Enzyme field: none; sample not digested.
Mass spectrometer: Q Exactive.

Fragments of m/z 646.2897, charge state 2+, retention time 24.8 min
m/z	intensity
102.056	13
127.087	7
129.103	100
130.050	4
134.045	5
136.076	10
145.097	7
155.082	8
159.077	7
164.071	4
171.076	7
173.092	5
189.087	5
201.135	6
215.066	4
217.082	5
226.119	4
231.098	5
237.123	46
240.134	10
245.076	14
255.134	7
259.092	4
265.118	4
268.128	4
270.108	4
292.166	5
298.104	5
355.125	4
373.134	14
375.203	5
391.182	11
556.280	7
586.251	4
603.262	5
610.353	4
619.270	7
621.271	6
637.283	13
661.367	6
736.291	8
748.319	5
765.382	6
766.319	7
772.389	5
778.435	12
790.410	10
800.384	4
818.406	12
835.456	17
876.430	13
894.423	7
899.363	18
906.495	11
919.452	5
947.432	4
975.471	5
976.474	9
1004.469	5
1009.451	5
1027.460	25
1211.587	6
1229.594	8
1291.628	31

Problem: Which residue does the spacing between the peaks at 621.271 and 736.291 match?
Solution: The two peaks differ by 115.020; this matches aspartate (D), residue mass 115.027.

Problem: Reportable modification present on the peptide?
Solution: No, nothing to report.

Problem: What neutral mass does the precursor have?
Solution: 1290.565 Da; that is (m/z − 1.00728) times 2.

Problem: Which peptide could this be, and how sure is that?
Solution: {"TYKYDTEKED": 0.99}

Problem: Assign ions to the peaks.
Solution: immonium E 102.056, y1 134.045, immonium Y 136.076, a2 237.123, y2-H2O 245.076, b2 265.118, b3-H2O 375.203, y3 391.182, b4 556.280, y5-H2O 603.262, y5 621.271, prec-H2O^2 637.283, y6 736.291, y7 899.363, y8-H2O 1009.451, y8 1027.460